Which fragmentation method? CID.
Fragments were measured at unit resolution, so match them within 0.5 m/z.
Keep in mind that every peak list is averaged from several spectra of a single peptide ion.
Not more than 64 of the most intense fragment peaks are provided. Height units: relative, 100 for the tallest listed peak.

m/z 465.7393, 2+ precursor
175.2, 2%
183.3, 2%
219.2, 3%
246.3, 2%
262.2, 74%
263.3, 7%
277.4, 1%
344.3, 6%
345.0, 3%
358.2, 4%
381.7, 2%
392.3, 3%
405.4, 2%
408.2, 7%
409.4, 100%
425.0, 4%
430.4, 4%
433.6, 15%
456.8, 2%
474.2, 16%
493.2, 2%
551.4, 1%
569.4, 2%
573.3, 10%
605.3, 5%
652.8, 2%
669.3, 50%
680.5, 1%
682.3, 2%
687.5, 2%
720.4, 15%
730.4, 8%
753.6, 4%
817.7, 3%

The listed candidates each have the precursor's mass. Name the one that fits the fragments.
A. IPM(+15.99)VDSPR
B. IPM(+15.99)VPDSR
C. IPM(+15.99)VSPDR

Option: B; peptide: IPM(+15.99)VPDSR. For the b and y ions, the match counts are 8 for A, 10 for B and 8 for C.

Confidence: 0.99
Fragment annotation: y1+ 175.2, a2+ 183.3, y2+ 262.2, b3+ 358.2, y7++ 409.4, y4+ 474.2, y5+ 573.3, b6+ 669.3, y6+ 720.4